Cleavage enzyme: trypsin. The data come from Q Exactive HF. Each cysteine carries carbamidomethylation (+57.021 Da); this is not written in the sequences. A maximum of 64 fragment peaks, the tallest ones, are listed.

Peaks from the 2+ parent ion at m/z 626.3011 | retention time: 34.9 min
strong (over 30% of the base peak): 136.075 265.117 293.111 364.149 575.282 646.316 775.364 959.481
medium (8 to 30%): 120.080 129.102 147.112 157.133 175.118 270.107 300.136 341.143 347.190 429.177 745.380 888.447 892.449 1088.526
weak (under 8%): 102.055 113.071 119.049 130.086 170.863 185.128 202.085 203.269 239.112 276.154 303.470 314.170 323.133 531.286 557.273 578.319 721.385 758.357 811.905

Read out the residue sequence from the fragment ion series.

Precursor record: m/z 626.3011 | charge 2+ | neutral mass 1250.588 Da.

Here is the y series, read from the C-terminus and starting from water plus a proton (19.018):
y1 147.112: +128.094 = K
y2 276.154: +129.042 = E
y3 347.190: +71.036 = A
y5 575.282: +228.092 = a gap that fits D + L/I, or E + V, or M + P, or N + N (order open)
y6 646.316: +71.034 = A
y7 775.364: +129.048 = E
y8 888.447: +113.083 = L/I
y9 959.481: +71.034 = A
y10 1088.526: +129.045 = E
Step from the last y ion to MH+: 163.07 = Y

Series: b; read from: N-terminus; start: a proton (1.007):
b2 293.111: +292.104 = a gap that fits E + Y (order open)
b3 364.149: +71.038 = A

Partial sequence: YEALEA{228.092}AEK. Read L as L or I.

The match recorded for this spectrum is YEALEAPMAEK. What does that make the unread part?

228.092: PM, 228.093 by calculation
Peptide mass: 1250.585 Da (calculated).

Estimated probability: 0.99
Identified fragments:
y1: 147.112
y2: 276.154
y3: 347.190
y5: 575.282
y6: 646.316
y7: 775.364
y8: 888.447
y9: 959.481
y10: 1088.526
b2: 293.111
b3: 364.149
y1-H2O: 129.102
y1-NH3: 130.086
y5-H2O: 557.273
a2: 265.117
int. AL-CO: 157.133
int. AL: 185.128
int. APM: 300.136
int. EAL: 314.170
int. EAPM: 429.177
immonium E: 102.055
immonium Y: 136.075